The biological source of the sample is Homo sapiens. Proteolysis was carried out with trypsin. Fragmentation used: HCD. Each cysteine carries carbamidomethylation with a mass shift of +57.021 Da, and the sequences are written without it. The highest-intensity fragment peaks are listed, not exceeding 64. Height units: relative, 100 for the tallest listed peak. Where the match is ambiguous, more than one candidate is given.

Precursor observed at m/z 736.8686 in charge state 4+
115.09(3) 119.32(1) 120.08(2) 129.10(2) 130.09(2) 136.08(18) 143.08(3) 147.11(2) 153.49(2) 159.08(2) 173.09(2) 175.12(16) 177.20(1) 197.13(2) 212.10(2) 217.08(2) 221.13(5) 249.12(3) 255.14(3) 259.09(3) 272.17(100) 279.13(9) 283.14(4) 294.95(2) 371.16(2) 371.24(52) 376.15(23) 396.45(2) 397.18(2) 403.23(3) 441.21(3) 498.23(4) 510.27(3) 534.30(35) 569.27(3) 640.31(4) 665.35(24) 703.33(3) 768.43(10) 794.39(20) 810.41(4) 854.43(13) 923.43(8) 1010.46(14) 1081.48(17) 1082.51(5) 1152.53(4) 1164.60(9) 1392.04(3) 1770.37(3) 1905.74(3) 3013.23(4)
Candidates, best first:
  AASASSVHVPVSALGAGSAATAASEEMYVPR, 90%
Monoisotopic mass: 2943.4396 Da | Precursor mass error: +1.9 ppm | Protein match: Centrosomal protein POC5 (POC5, Q8NA72) | Residues: 443-473 | Organism: Homo sapiens
Annotated peaks: 272.17 y2+ | 371.24 y3+ | 534.30 y4+ | 665.35 y5+ | 794.39 y6+ | 136.08 imm Y | 175.12 y1+ | 1010.46 y8+ | 1164.60 b13+ | 923.43 y7+ | 1152.53 y10+ | 810.41 b9+ | 283.14 b4-H2O+ | 143.08 b2+ | 255.14 y2-NH3+ | 115.09 a2+ | 259.09 EE internal | 197.13 VP internal | 212.10 b3-H2O+ | 159.08 AS internal | 173.09 AT internal | 217.08 SE internal